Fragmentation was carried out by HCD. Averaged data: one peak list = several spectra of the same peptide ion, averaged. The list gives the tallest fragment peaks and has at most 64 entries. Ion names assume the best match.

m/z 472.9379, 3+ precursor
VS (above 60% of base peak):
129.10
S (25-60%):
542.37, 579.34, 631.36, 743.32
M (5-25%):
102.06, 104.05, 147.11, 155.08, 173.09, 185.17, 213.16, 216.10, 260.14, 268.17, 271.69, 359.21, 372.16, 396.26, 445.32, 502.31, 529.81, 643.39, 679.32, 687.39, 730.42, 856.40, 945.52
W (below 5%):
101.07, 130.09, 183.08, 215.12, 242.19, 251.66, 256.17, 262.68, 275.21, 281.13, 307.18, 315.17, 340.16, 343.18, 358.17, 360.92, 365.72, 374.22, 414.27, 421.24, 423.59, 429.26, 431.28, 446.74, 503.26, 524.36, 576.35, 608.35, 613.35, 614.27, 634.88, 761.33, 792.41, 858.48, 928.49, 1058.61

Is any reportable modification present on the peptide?
Nope.

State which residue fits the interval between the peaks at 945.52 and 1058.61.
That is a gap of 113.09, so it matches leucine or isoleucine (L/I) (residue mass 113.08).

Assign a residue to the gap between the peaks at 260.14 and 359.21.
A difference of 99.07 is observed; it matches valine (V), residue mass 99.07.

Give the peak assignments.
147.11 y(1) +K
431.28 y(3) +QR
502.31 y(4) +A
251.66 y(4)(2+)
631.36 y(5) +E
730.42 y(6) +V
365.72 y(6)(2+)
858.48 y(7) +Q
945.52 y(8) +S
1058.61 y(9) +I
529.81 y(9)(2+)
579.34 y(10)(2+) +V
643.39 y(11)(2+) +K
429.26 y(11)(3+)
260.14 b(2) +MK
359.21 b(3) +V
687.39 b(6) +ISQ
129.10 y(1)-18
130.09 y(1)-17
613.35 y(5)-18
307.18 y(5)-18(2+)
421.24 y(7)-17(2+)
928.49 y(8)-17
634.88 y(11)-17(2+)
315.17 internal SQV
101.07 Q immonium
102.06 E immonium
104.05 M immonium

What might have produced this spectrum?
MKVISQVEAQRK
How sure: 0.99
Other possibilities: none